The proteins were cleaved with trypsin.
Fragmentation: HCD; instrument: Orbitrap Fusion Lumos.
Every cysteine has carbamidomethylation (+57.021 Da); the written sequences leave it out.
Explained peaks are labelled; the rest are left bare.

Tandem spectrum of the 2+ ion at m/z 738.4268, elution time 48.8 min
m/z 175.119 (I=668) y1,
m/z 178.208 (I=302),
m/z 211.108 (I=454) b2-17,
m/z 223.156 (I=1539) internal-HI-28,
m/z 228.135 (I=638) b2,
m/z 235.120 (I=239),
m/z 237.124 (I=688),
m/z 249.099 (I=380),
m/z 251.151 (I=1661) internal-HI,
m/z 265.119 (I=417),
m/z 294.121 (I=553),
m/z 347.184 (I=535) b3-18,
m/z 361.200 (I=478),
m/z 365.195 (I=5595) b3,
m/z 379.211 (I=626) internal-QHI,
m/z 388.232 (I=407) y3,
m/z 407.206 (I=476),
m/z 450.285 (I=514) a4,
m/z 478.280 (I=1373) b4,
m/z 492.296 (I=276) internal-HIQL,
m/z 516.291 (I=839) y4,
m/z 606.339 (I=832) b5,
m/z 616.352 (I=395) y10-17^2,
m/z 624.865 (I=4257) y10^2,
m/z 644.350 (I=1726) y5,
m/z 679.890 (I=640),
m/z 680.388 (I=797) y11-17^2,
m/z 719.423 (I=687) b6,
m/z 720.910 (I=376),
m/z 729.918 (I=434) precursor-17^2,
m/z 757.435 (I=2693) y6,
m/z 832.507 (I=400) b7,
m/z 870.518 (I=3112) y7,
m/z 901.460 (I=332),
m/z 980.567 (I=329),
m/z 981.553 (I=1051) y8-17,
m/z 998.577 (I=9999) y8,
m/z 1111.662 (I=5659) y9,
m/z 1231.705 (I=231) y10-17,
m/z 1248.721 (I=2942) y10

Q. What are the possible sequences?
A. VQHIQLLQQNVR - very strong

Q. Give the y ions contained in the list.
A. y1, y3, y4, y5, y6, y7, y8, y9 and y10.